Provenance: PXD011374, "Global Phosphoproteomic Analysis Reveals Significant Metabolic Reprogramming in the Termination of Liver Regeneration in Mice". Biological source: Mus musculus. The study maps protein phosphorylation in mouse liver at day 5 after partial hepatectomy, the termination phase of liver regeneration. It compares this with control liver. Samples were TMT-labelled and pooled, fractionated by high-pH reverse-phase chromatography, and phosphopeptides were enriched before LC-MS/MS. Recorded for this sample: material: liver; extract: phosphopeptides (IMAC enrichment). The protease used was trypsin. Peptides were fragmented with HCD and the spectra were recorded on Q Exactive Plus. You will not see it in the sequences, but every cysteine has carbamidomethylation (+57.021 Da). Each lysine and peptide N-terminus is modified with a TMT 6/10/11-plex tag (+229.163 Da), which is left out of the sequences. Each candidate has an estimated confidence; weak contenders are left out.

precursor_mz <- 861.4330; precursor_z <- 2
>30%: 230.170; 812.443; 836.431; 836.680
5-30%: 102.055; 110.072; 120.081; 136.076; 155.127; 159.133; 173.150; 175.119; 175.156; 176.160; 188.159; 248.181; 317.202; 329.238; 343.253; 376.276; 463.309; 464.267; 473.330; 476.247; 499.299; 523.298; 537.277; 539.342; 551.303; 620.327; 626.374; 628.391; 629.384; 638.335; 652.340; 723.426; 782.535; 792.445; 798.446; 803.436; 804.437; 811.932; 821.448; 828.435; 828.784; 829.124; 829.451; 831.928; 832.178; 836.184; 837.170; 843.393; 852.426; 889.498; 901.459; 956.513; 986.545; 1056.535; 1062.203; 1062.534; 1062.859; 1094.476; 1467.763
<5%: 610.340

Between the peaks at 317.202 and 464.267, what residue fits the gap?
Delta = 147.065; match: phenylalanine (F) (residue mass 147.068).

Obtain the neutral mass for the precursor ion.
1720.851 Da; that is (m/z − 1.00728) times 2.

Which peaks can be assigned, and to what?
120.08 Imm-F
136.08 Imm-Y
230.17 intact tag
317.20 b1
376.28 y1
464.27 b2
539.34 y2
551.30 b3
610.34 a4
620.33 b4-H2O
626.37 y3
638.34 b4
723.43 y4
792.45 y5-H3PO4
812.44 p-H3PO4++
852.43 p-H2O++
889.50 y6-H3PO4
901.46 b7-H3PO4
986.55 y7-H3PO4

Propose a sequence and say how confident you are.
1) SFSSPPS[Phospho]PSYK (confidence 0.99)

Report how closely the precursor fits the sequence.
Calculation gives m/z 861.4312, hence an error of +2.1 ppm.

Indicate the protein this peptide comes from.
Uncharacterized protein C6orf132 homolog (Q91Z58), residues 978 to 988.

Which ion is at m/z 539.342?
The signal at m/z 539.342 corresponds to y2, namely the last 2 residues (YK), charge 1+.

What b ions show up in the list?
b1, b2, b3 and b4.